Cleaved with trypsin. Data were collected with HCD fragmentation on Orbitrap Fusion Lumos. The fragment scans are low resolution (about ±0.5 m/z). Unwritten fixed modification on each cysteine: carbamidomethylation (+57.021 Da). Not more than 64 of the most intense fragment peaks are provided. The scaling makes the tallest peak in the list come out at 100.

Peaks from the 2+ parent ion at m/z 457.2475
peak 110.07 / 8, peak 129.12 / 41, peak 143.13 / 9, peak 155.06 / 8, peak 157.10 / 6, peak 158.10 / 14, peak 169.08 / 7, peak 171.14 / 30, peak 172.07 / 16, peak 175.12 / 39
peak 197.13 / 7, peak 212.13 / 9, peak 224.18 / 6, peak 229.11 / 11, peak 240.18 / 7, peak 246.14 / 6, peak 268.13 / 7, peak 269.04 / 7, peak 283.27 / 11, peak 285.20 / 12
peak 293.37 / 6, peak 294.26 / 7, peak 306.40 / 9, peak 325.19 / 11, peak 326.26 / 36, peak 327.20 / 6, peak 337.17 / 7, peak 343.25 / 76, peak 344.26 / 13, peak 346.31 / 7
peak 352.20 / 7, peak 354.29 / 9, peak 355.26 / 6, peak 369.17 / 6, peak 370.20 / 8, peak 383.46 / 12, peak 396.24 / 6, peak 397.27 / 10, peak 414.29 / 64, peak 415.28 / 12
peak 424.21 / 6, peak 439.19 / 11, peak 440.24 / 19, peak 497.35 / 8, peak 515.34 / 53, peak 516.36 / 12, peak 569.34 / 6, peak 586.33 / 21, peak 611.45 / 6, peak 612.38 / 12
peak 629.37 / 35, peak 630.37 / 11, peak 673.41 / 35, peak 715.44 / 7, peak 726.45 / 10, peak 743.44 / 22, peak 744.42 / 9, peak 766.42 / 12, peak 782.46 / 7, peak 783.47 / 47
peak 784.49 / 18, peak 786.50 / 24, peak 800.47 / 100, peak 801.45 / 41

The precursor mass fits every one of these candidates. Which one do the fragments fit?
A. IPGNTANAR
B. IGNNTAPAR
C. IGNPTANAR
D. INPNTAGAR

The answer is B, IGNNTAPAR.

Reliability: almost certain
Annotated peaks:
175.12  y1 +R
246.14  y2 +A
343.25  y3 +P
414.29  y4 +A
515.34  y5 +T
629.37  y6 +N
743.44  y7 +N
800.47  y8 +G
171.14  b2 +IG
285.20  b3 +N
157.10  y1-H2O
158.10  y1-NH3
325.19  y3-H2O
326.26  y3-NH3
396.24  y4-H2O
397.27  y4-NH3
497.35  y5-H2O
611.45  y6-H2O
612.38  y6-NH3
782.46  y8-H2O
268.13  b3-NH3
143.13  a2
415.28  y4 M+1
516.36  y5 M+1
630.37  y6 M+1
744.42  y7 M+1
801.45  y8 M+1